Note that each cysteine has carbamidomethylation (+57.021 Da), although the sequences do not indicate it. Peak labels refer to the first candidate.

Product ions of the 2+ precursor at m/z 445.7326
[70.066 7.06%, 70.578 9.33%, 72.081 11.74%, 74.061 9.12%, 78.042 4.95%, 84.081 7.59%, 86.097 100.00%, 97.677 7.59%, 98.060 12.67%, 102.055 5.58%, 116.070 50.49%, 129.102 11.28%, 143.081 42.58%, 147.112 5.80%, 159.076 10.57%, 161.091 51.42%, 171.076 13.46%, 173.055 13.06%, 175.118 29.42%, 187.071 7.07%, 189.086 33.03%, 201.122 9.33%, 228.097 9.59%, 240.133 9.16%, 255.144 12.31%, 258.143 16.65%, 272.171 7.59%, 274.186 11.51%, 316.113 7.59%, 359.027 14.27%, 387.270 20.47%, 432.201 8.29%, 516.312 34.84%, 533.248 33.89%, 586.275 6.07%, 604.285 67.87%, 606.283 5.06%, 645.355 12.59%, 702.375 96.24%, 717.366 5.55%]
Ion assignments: 72.081 (imm V); 74.061 (imm T); 86.097 (imm L/I); 102.055 (imm E); 159.076 (internal TG); 161.091 (a2); 171.076 (b2-H2O); 175.118 (y1); 187.071 (internal GE); 189.086 (b2); 228.097 (b3-H2O); 274.186 (y2); 316.113 (internal GEQ(deam)); 387.270 (y3); 516.312 (y4); 645.355 (y5); 702.375 (y6)
Interpretation: STGEQ(deam)IVR, 0.99
Modifications: deamidation on Q5
Calculated mass: 889.4505 Da
Precursor error: +0.2 ppm
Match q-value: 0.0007

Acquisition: Enzyme used for proteolysis: trypsin. Fragmentation was carried out by HCD, with Q Exactive Plus as the instrument.